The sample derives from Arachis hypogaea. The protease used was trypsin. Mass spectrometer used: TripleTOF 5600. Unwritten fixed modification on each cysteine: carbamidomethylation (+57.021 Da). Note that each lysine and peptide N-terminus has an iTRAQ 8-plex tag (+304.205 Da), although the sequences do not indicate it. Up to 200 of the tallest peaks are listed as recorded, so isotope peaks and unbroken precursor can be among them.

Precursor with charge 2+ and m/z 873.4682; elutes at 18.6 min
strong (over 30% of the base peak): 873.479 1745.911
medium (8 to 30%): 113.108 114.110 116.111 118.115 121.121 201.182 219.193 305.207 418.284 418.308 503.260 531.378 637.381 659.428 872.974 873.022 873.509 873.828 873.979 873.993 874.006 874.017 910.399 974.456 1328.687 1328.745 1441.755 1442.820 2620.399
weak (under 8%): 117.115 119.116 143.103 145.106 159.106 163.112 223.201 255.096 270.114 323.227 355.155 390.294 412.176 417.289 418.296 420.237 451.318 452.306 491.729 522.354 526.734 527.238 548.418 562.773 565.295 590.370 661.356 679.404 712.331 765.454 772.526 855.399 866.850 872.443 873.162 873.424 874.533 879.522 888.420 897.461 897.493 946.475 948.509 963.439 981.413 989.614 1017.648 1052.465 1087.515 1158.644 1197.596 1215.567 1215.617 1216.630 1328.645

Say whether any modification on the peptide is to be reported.
No modification to report.

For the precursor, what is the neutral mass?
The value is 1744.922 Da, the product of (m/z − 1.00728) and 2.

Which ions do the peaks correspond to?
y4 (503.260) | y9 (974.456) | y10 +I (1087.515) | y11 +Q (1215.617) | y12 +I (1328.687) | b1 +I (418.296) | b2 +I (531.378) | b3 +Q (659.428) | b4 +I (772.526) | b7 +SGT (1017.648) | b11 (1442.820) | y6-NH3 (712.331) | y11-H2O (1197.596) | a1 (390.294) | precursor++ (873.479) | reporter ion (113.108) | reporter ion (114.110) | reporter ion (116.111) | reporter ion (117.115) | reporter ion (118.115) | reporter ion (119.116) | reporter ion (121.121) | precursor++ M+1 (873.979) | y11 M+1 (1216.630)

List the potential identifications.
IIQISGTPEQAER
Probability correct: 0.99

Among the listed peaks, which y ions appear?
y4, y9, y10, y11 and y12.

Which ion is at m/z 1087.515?
m/z 1087.515 is labelled y10, which refers to the last 10 residues (ISGTPEQAER), charge 1+.